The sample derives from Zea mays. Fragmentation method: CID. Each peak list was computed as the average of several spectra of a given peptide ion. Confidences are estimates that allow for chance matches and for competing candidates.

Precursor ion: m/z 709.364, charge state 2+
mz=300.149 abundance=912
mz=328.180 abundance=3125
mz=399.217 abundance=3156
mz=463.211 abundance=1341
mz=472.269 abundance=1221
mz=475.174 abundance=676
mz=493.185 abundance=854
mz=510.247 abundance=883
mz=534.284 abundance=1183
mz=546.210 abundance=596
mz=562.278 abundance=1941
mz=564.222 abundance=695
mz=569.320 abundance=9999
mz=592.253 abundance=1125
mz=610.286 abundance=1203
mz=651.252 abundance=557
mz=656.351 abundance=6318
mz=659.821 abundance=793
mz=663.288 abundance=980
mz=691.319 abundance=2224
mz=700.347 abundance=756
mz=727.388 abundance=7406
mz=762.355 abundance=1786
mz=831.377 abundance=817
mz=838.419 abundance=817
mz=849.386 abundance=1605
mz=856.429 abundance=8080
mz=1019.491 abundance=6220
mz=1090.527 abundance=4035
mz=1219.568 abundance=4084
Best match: VVEAYEASPPEVK
Confidence: 99%
Alternative assignments: n/a
Modified residues: none | Chemical formula: C64H100N14O22 | Bonds covered: 9 of 12 | Order not shown by the fragments: P10-K13
Interpreted peaks: 300.149 is internal VEA | 328.180 is b3 | 399.217 is b4 | 463.211 is internal VEAY | 472.269 is y4 | 493.185 is internal EAYE | 510.247 is y9++ | 534.284 is a5 | 562.278 is b5 | 569.320 is y5 | 610.286 is y11++ | 656.351 is y6 | 659.821 is y12++ | 691.319 is b6 | 700.347 is precursor-H2O++ | 727.388 is y7 | 762.355 is b7 | 831.377 is b8-H2O | 838.419 is y8-H2O | 849.386 is b8 | 856.429 is y8 | 1019.491 is y9 | 1090.527 is y10 | 1219.568 is y11